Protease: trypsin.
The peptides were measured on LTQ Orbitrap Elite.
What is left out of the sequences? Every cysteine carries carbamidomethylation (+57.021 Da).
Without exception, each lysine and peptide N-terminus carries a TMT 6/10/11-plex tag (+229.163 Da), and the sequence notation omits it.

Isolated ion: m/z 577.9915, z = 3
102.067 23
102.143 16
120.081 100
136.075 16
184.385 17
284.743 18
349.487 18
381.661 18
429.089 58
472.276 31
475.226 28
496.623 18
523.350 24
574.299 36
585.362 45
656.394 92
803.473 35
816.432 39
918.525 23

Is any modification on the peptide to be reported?
No modifications to list.

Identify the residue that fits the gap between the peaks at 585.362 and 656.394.
Gap 71.032: alanine (A), residue mass 71.037.

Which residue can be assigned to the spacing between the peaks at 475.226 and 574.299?
The two peaks differ by 99.073; this matches valine (V), residue mass 99.068.

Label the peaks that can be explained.
120.081 immonium F; 472.276 b3; 475.226 y4; 574.299 y5; 585.362 b4; 656.394 b5; 803.473 b6; 816.432 y7

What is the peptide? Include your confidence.
NAGLAFIELVNEGR
Posterior probability: 99%

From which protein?
Lipopolysaccharide-responsive and beige-like anchor protein (Lrba, A0A0G2JYR4), residues 1895 to 1908.

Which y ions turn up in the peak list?
y4, y5 and y7.

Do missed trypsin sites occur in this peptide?
Missed sites: 0.